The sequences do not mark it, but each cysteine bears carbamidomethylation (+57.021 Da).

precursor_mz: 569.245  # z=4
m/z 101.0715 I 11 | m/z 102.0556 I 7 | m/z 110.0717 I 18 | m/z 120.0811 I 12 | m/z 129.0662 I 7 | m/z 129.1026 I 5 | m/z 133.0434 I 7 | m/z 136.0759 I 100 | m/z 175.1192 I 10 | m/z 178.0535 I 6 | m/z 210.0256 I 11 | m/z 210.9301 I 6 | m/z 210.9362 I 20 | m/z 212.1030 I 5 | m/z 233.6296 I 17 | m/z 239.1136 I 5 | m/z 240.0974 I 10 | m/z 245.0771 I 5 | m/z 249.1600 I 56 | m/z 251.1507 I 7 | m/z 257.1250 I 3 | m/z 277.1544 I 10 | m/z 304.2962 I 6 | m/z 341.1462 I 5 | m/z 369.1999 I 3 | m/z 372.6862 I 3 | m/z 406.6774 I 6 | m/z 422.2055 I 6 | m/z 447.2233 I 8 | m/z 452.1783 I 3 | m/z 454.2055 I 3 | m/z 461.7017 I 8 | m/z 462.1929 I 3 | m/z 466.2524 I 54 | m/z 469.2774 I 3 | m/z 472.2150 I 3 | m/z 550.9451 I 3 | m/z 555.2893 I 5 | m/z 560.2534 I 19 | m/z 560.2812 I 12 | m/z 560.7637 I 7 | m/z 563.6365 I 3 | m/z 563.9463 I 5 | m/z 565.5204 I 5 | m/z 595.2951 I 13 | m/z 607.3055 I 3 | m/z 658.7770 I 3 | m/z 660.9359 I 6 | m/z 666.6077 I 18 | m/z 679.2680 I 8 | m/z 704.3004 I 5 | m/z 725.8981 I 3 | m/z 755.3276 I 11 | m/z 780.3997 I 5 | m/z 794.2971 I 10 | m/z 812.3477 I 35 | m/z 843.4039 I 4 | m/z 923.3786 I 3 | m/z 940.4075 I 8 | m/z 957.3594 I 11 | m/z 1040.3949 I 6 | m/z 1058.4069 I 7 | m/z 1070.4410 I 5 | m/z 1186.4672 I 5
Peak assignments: 136.0759 is imm Y, 249.1600 is a2, 466.2524 is y4, 812.3477 is y7, 666.6077 is y16+++, 110.0717 is imm H, 233.6296 is y4++, 595.2951 is y5, 101.0715 is imm Q, 755.3276 is y6, 175.1192 is y1, 277.1544 is b2, 940.4075 is y8, 461.7017 is y8-H2O++, 102.0556 is imm E, 133.0434 is imm C(cam), 406.6774 is y7++, 1070.4410 is b8, 704.3004 is y17+++, 245.0771 is int DE, 923.3786 is y8-NH3, 369.1999 is y3, 658.7770 is b10-H2O++, 462.1929 is y8-NH3++
Best candidate: YIDEYRN[Deamidated]DYTQGCEPGHR [near certain]
Mods: deamidation on N7
Chemical formula: C96H136N28O35S
Theoretical neutral mass: 2272.9444 Da
Explained intensity: 62%
Bonds covered: 10 of 17
Source protein: Dual specificity protein kinase CLK1 (CLK1, P49759)
Taxon: Homo sapiens
Precursor neutral mass: 2272.951 Da
Residues the ladder does not order: D3-D8, Y9-T10, G16-H17

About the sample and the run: The biological source of the sample is Homo sapiens. The sample: strain: U2OS; material: cells; method: Q Exactive HF; fraction: F2. Enzymatic digestion was performed using trypsin. These are HCD spectra.